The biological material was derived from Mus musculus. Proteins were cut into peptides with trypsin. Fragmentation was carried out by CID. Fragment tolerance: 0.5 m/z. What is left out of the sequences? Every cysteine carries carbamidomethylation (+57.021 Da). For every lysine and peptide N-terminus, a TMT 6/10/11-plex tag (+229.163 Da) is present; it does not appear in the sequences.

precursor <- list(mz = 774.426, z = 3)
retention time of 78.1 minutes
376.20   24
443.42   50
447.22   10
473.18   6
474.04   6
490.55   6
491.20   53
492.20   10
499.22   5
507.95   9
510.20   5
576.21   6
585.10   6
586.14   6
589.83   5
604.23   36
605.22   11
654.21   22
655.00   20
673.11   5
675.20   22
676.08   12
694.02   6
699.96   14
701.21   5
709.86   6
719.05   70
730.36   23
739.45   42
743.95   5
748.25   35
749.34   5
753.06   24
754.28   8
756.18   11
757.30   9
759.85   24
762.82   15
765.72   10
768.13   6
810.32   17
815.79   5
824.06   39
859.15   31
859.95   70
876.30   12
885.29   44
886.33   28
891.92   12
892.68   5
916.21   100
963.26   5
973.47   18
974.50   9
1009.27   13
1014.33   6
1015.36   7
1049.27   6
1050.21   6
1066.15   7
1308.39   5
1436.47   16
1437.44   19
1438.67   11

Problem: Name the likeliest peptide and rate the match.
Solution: LEIYQSSQEEPIALDK
Certainty: 0.99

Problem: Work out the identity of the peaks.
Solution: 376.20 -> y1 | 443.42 -> y6++ | 473.18 -> y2-H2O | 491.20 -> y2 | 492.20 -> y2 isotope | 507.95 -> y7++ | 585.10 -> b3 | 589.83 -> b8++ | 604.23 -> y3 | 605.22 -> y3 isotope | 654.21 -> b9++ | 675.20 -> y4 | 676.08 -> y4 isotope | 709.86 -> b10-H2O++ | 719.05 -> b10++ | 730.36 -> b4-H2O | 748.25 -> b4 | 749.34 -> b4 isotope | 824.06 -> b12++ | 859.15 -> b13++ | 876.30 -> b5 | 885.29 -> y6 | 886.33 -> y6 isotope | 916.21 -> b14++ | 963.26 -> b6 | 973.47 -> b15++ | 1014.33 -> y7 | 1050.21 -> b7 | 1436.47 -> b10

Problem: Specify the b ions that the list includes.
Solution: b3, b4, b5, b6, b7, b8, b9, b10, b12, b13, b14 and b15.

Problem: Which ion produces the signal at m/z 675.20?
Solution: m/z 675.20: y4, the last 4 residues (ALDK), charge 1+.

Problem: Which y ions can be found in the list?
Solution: y1, y2, y3, y4, y6 and y7.

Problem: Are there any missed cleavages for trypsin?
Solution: There are none.